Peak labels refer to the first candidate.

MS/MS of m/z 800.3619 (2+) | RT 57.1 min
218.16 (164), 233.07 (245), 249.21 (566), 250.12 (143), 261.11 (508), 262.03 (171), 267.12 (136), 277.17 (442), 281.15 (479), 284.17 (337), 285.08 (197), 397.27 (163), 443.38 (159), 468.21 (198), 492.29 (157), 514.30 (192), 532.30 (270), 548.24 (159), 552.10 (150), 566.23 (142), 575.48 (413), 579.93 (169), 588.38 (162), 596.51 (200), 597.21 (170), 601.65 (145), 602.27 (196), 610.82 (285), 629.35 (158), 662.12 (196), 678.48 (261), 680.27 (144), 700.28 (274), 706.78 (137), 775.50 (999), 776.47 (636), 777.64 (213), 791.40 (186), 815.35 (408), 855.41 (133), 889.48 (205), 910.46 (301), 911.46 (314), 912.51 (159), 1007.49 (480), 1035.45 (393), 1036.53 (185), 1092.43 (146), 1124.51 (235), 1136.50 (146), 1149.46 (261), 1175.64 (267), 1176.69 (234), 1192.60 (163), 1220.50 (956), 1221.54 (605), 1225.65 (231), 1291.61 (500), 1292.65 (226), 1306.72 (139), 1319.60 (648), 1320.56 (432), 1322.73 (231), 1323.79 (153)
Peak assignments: b12 (1220.50), b13 (1319.60), b12 iso1 (1221.54), y2 (281.15), b13 iso1 (1320.56), b11^2 (575.48), b7 (815.35), b9 (1035.45), b12^2 (610.82), b6 (700.28), b11 (1149.46), b5 (514.30), prec-18^2 (791.40), b9 iso1 (1036.53), y6-17 (548.24), b10 (1092.43), b8-17 (855.41)
Match: GRNDAWDGYGGAVVY [99%]
Modifications: none | Molecular formula: C71H98N20O23 | Monoisotopic mass: 1598.7114 Da | Explained intensity: 34% | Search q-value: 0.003 | Termini: one end was not made by the enzyme | Stretches of unproven order: G1-A5, G8-Y9, V14-Y15

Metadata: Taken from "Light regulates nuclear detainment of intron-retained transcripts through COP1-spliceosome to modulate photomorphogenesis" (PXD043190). Sample: Arabidopsis thaliana. The digestion used trypsin. Measured on Orbitrap Fusion (HCD). Expect fragment mass errors of up to 0.5 m/z.